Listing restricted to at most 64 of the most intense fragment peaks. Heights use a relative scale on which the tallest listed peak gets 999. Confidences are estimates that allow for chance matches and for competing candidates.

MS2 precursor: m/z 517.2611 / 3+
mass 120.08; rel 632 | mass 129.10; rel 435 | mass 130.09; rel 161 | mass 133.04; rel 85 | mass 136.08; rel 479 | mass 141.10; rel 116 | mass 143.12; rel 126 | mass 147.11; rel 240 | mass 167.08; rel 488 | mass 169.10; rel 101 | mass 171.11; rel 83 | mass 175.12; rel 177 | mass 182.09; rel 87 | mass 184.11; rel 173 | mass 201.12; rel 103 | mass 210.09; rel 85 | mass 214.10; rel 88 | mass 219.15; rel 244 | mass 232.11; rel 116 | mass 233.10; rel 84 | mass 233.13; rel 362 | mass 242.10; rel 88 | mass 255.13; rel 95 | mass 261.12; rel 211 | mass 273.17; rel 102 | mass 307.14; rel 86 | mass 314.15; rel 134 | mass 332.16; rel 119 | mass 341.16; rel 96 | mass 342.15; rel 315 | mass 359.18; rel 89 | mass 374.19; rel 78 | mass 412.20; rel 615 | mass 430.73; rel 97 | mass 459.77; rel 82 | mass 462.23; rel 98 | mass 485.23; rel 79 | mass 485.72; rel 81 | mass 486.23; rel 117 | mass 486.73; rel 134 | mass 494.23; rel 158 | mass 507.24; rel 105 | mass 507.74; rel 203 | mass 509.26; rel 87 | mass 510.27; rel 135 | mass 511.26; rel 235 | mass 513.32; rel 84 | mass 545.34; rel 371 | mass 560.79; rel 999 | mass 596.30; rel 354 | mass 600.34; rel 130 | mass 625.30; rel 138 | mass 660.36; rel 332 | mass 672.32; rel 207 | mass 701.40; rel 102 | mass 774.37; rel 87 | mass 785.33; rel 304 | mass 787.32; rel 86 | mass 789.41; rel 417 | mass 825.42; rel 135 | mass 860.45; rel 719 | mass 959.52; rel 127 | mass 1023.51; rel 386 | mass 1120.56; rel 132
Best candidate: QMVAPYAEDLREK (99%)
PTMs: none | Mass error: +0.5 ppm | Taxon: Dicentrarchus labrax | Neutral mass: 1548.761 Da | Residues whose order the peaks leave open: Q1-V3, E8-D9, L10-E12
Peaks accounted for:
mass 120.08; rel 632; ion ? | mass 129.10; rel 435; ion y1-H2O | mass 130.09; rel 161; ion y1-NH3 | mass 133.04; rel 85; ion ? | mass 136.08; rel 479; ion Imm-Y | mass 141.10; rel 116; ion int AP-CO | mass 143.12; rel 126; ion int VA-CO | mass 147.11; rel 240; ion y1 | mass 167.08; rel 488; ion ? | mass 169.10; rel 101; ion int AP | mass 171.11; rel 83; ion int VA | mass 175.12; rel 177; ion ? | mass 182.09; rel 87; ion ? | mass 184.11; rel 173; ion ? | mass 201.12; rel 103; ion ? | mass 210.09; rel 85; ion ? | mass 214.10; rel 88; ion ? | mass 219.15; rel 244; ion ? | mass 232.11; rel 116; ion a2 | mass 233.10; rel 84; ion ? | mass 233.13; rel 362; ion int PY-CO | mass 242.10; rel 88; ion b2-H2O | mass 255.13; rel 95; ion ? | mass 261.12; rel 211; ion int PY | mass 273.17; rel 102; ion y4(2+) | mass 307.14; rel 86; ion ? | mass 314.15; rel 134; ion ? | mass 332.16; rel 119; ion int APY | mass 341.16; rel 96; ion b3-H2O | mass 342.15; rel 315; ion b3-NH3 | mass 359.18; rel 89; ion b3 | mass 374.19; rel 78; ion ? | mass 412.20; rel 615; ion b4-H2O | mass 430.73; rel 97; ion y7(2+) | mass 459.77; rel 82; ion ? | mass 462.23; rel 98; ion ? | mass 485.23; rel 79; ion ? | mass 485.72; rel 81; ion ? | mass 486.23; rel 117; ion ? | mass 486.73; rel 134; ion ? | mass 494.23; rel 158; ion ? | mass 507.24; rel 105; ion ? | mass 507.74; rel 203; ion ? | mass 509.26; rel 87; ion ? | mass 510.27; rel 135; ion ? | mass 511.26; rel 235; ion precursor-H2O(3+) | mass 513.32; rel 84; ion ? | mass 545.34; rel 371; ion y4 | mass 560.79; rel 999; ion y9(2+) | mass 596.30; rel 354; ion y10(2+) | mass 600.34; rel 130; ion ? | mass 625.30; rel 138; ion ? | mass 660.36; rel 332; ion ? | mass 672.32; rel 207; ion b6-H2O | mass 701.40; rel 102; ion ? | mass 774.37; rel 87; ion ? | mass 785.33; rel 304; ion ? | mass 787.32; rel 86; ion ? | mass 789.41; rel 417; ion y6 | mass 825.42; rel 135; ion ? | mass 860.45; rel 719; ion y7 | mass 959.52; rel 127; ion ? | mass 1023.51; rel 386; ion y8 | mass 1120.56; rel 132; ion y9

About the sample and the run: The biological source of the sample is Dicentrarchus labrax. Experimental condition: material: blood serum. Digest: trypsin. Instrument for these spectra: Orbitrap Exploris 480.